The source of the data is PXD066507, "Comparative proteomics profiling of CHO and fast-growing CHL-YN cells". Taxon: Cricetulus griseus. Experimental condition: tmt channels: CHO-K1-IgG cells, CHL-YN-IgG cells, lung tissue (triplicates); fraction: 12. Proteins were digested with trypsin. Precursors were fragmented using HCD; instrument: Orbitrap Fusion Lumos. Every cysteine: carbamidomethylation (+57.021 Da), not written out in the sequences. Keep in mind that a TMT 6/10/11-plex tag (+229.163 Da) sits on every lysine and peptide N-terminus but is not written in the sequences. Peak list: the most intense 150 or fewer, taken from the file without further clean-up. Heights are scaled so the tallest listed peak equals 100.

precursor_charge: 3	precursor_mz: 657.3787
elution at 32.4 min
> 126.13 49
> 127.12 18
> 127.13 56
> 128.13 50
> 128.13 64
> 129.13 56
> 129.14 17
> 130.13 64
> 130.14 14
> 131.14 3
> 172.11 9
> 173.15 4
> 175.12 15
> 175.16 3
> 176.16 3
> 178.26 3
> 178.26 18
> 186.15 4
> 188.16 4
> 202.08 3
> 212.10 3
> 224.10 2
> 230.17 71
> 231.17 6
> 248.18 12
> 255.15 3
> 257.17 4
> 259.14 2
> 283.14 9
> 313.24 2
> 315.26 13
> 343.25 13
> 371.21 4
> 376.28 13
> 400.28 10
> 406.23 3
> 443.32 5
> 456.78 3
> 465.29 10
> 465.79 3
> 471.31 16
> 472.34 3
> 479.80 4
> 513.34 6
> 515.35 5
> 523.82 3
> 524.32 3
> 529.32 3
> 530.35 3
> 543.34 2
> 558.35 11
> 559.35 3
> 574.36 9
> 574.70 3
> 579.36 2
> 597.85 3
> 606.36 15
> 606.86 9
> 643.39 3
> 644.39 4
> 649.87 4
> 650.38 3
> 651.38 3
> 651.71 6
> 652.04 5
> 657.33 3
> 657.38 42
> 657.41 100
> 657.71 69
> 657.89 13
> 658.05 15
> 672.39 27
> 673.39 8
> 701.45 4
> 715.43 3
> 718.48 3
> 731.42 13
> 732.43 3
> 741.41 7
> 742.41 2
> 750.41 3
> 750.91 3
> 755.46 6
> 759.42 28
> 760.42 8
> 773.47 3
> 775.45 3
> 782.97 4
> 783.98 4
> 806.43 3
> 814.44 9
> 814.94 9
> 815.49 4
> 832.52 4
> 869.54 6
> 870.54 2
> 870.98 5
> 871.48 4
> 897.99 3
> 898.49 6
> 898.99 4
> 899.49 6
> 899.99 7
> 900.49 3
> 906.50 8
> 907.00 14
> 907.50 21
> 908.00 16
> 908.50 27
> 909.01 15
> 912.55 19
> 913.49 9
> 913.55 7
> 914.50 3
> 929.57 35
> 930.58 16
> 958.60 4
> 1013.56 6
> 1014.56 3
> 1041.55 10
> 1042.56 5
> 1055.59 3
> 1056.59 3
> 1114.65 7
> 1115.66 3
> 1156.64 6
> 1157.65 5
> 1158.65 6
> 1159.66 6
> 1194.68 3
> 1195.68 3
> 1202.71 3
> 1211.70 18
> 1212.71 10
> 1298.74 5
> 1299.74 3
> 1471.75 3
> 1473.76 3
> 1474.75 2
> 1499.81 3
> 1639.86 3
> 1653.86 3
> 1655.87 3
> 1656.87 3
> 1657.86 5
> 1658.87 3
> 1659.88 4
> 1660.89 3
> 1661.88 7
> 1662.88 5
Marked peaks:
| m/z | ion |
|---|---|
| 126.13 | reporter |
| 127.12 | reporter |
| 127.13 | reporter |
| 128.13 | reporter |
| 128.13 | reporter |
| 129.13 | reporter |
| 129.14 | reporter |
| 130.13 | reporter |
| 130.14 | reporter |
| 131.14 | reporter |
| 175.12 | y1 |
| 202.08 | internal SN |
| 212.10 | internal PN |
| 230.17 | cleaved tag |
| 231.17 | cleaved tag iso1 |
| 283.14 | internal PGQ |
| 315.26 | a1 |
| 343.25 | b1 |
| 400.28 | b2 |
| 443.32 | a3 |
| 456.78 | y6-NH3 2+ |
| 465.29 | y6 2+ |
| 465.79 | y6 2+ iso1 |
| 471.31 | b3 |
| 515.35 | y2-NH3 |
| 529.32 | y7 2+ |
| 530.35 | a4 |
| 558.35 | b4 |
| 559.35 | b4 iso1 |
| 597.85 | y9-NH3 2+ |
| 606.36 | y9 2+ |
| 606.86 | y9 2+ iso1 |
| 644.39 | a5 |
| 649.87 | y10 2+ |
| 650.38 | y10 2+ iso1 |
| 651.38 | prec-H2O 3+ |
| 651.71 | prec-NH3 3+ |
| 652.04 | prec-NH3 3+ iso1 |
| 657.38 | prec 3+ |
| 657.71 | prec 3+ iso1 |
| 658.05 | prec 3+ iso2 |
| 672.39 | b5 |
| 673.39 | b5 iso1 |
| 701.45 | y4-NH3 |
| 718.48 | y4 |
| 731.42 | a6 |
| 732.43 | a6 iso1 |
| 741.41 | b6-H2O |
| 742.41 | b6-H2O iso1 |
| 750.41 | y12 2+ |
| 750.91 | y12 2+ iso1 |
| 755.46 | internal PNSVK |
| 759.42 | b6 |
| 760.42 | b6 iso1 |
| 814.44 | y14 2+ |
| 814.94 | y14 2+ iso1 |
| 815.49 | y5-NH3 |
| 832.52 | y5 |
| 912.55 | y6-NH3 |
| 913.49 | b8 |
| 913.55 | y6-NH3 iso1 |
| 914.50 | b8 iso1 |
| 929.57 | y6 |
| 930.58 | y6 iso1 |
| 1013.56 | a9 |
| 1014.56 | a9 iso1 |
| 1041.55 | b9 |
| 1042.56 | b9 iso1 |
| 1114.65 | y8 |
| 1115.66 | y8 iso1 |
| 1194.68 | y9-NH3 |
| 1195.68 | y9-NH3 iso1 |
| 1211.70 | y9 |
| 1212.71 | y9 iso1 |
| 1298.74 | y10 |
| 1299.74 | y10 iso1 |
| 1499.81 | y12 |
Best candidate: LGASNSPGQPNSVKR [99%]
Mods: only the fixed ones; Monoisotopic mass: 1969.1111 Da; Error: +1.6 ppm; Intensity explained: 69%; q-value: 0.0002; Residues whose order the peaks leave open: S12-K14